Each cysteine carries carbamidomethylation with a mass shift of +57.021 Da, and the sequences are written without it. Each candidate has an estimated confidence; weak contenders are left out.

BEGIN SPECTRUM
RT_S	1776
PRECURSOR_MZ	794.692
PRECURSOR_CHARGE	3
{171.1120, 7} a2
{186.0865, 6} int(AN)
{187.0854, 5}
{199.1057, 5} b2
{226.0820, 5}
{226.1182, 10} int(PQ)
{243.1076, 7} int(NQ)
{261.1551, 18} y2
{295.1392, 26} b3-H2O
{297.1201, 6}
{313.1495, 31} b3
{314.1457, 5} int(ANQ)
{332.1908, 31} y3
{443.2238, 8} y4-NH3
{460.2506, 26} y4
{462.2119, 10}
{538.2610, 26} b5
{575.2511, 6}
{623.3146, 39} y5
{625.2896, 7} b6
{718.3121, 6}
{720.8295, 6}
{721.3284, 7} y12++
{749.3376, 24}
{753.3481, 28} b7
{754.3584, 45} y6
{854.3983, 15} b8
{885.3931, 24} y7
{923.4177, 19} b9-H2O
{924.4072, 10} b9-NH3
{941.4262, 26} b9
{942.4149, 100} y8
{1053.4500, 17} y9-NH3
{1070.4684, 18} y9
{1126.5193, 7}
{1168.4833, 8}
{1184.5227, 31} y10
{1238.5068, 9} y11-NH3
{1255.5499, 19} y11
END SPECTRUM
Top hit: PTNPQSQTSWANQGMMYQANK
Certainty: near certain, 99%
Alternatives: none in contention
PTMs: none; Bond coverage: 17 of 20; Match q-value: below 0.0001; Source protein: EF-hand domain-containing protein (NEZAVI_LOCUS12343, A0A9P0HKQ9); Residues: 2-22; Taxon: Nezara viridula; Residues whose order the peaks leave open: P1-T2, P4-Q5, N20-K21

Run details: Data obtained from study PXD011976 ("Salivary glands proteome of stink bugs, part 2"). The sample material stems from Nezara viridula. Salivary glands from four mature females dissected, crushed and sonicated in extraction buffer; reduced, alkylated, cleaned up with a 2D Clean-Up Kit, digested in solution with trypsin; LC-MS/MS on Q Exactive Plus, positive ion mode. Conditions of this sample: material: salivary glands; sex and stage: mature female; extract: soluble protein extract, trypsin digest. The protease used was trypsin. Spectra were acquired on Q Exactive Plus.